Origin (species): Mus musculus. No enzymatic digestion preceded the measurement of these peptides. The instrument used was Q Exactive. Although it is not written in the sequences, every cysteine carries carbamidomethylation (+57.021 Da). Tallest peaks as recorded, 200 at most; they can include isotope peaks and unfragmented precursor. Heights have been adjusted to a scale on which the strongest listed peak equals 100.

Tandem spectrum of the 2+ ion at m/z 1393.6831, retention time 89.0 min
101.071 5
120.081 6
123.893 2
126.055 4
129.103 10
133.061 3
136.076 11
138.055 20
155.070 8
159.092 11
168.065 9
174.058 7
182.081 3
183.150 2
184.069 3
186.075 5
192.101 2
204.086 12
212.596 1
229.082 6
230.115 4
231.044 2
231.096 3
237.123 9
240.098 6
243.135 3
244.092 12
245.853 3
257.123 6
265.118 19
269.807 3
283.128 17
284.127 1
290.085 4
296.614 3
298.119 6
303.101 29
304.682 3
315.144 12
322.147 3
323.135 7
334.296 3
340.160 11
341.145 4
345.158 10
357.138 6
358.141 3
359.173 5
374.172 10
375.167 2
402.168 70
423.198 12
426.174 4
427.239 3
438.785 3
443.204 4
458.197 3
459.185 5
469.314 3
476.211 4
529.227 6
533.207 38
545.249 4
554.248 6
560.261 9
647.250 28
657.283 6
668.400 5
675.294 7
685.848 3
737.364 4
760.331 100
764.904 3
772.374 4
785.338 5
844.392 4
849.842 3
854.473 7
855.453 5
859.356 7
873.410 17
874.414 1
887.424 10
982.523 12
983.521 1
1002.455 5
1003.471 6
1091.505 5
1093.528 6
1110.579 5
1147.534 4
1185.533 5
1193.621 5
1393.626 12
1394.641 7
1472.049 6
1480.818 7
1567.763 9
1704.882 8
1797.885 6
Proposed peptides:
- [Acetyl]-MEVMNLIEQPIKVTEWQQTYTY: fairly high
Modified residues: acetylation on the N-terminus
Elemental formula: C126H192N28O39S2
Calculated monoisotopic mass: 2785.3343 Da
Precursor error: +6.2 ppm
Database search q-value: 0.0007
Measured neutral mass: 2785.352 Da
Residues whose order the peaks leave open: Q9-E15, W16-Q17, Q18-Y20
Peak labels: y1 +Y at 182.081 | y2 +T at 283.128 | y5 +QTY at 675.294 | b1 +[Acetyl]-M at 174.058 | b2 +E at 303.101 | b3 +V at 402.168 | b4 +M at 533.207 | b5 +N at 647.250 | b6 +L at 760.331 | b7 +I at 873.410 | b8 +E at 1002.455 | b15 at 1797.885 | y2-H2O at 265.118 | y4-H2O at 529.227 | y5-H2O at 657.283 | y6-H2O at 785.338 | a3 at 374.172 | QT internal at 230.115 | TE internal at 231.096 | IE internal at 243.135 | QQ internal at 257.123 | WQ internal at 315.144 | VMN internal at 345.158 | MNL internal at 359.173 | WQQ internal at 443.204 | Imm-Q at 101.071 | Imm-Y at 136.076 | Imm-W at 159.092 | b7 isotope at 874.414